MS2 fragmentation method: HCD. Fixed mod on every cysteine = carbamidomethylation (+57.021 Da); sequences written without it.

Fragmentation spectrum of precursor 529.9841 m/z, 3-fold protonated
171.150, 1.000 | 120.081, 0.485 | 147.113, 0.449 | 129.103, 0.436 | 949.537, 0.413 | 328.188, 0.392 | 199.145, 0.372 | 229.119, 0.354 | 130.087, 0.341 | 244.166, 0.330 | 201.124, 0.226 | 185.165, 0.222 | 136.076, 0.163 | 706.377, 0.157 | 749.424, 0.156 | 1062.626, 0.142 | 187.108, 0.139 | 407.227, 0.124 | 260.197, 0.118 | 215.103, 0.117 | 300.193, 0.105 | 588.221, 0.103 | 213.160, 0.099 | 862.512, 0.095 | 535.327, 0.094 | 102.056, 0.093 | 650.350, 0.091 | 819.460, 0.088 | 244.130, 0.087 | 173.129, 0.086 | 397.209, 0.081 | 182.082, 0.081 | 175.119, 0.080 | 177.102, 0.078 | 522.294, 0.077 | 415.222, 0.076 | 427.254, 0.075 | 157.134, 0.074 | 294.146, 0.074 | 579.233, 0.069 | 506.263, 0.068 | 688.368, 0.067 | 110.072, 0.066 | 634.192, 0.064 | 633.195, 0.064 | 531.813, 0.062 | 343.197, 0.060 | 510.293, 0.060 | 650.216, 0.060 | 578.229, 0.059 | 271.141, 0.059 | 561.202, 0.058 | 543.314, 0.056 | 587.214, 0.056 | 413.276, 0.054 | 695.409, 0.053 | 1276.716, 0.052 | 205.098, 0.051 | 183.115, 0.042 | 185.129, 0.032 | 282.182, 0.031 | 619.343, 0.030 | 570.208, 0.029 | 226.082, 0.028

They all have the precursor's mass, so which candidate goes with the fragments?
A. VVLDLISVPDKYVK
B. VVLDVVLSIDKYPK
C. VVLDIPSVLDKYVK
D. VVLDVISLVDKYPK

Choice D, VVLDVISLVDKYPK.

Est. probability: 99%
Identified fragments:
171.150	a2
147.113	y1
129.103	y1-H2O
949.537	y8
328.188	internal VLD
199.145	b2
229.119	internal LD
130.087	y1-NH3
244.166	y2
201.124	internal IS
185.165	internal VL-CO
136.076	imm(Y)
749.424	y6
1062.626	y9
187.108	internal DV-CO
407.227	y3
215.103	internal DV
300.193	internal VIS
213.160	internal VL
862.512	y7
535.327	y4
650.350	y5
244.130	internal DK
173.129	internal IS-CO
415.222	internal DVIS
427.254	b4
506.263	internal VDKY
531.813	y9++
343.197	internal VDK
413.276	internal VISL
695.409	y12++
1276.716	y11
183.115	internal IS-H2O
282.182	internal VIS-H2O